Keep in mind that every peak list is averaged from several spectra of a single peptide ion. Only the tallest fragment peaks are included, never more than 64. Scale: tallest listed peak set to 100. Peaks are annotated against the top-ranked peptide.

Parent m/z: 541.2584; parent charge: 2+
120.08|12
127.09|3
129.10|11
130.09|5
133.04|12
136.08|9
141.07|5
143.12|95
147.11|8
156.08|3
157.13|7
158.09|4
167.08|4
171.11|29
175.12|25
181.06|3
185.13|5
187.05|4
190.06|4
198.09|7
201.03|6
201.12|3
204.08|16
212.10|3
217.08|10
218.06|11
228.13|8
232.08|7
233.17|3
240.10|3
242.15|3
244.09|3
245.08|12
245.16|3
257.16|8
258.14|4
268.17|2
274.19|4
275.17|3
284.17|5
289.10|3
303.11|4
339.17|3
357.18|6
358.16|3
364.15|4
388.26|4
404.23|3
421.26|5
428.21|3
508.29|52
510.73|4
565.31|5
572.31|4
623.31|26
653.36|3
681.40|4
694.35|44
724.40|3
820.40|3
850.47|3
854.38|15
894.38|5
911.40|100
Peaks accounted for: 175.12 [y1], 274.19 [y2], 421.26 [y3], 508.29 [y4], 623.31 [y5], 694.35 [y6], 854.38 [y7], 911.40 [y8], 171.11 [b2], 228.13 [b3], 158.09 [y1-NH3], 257.16 [y2-NH3], 404.23 [y3-NH3], 339.17 [y6-NH3++], 894.38 [y8-NH3], 143.12 [a2], 190.06 [int(GC(+57.02)-CO)], 204.08 [int(C(+57.02)A-CO)], 218.06 [int(GC(+57.02))], 232.08 [int(C(+57.02)A)], 289.10 [int(GC(+57.02)A)], 120.08 [immonium F], 133.04 [immonium C(cam)]
Top candidate: AVGC(+57.02)ADSFVR
ID confidence: very high
Runners-up: none
Calculated monoisotopic mass: 1080.5022 Da
Explained intensity: 73%
Protein: Uncharacterized protein YgaM (ygaM, P0ADQ7)
Residues whose order the peaks leave open: A1-V2

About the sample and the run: The sample was obtained from Escherichia coli. How were the ions fragmented? By HCD.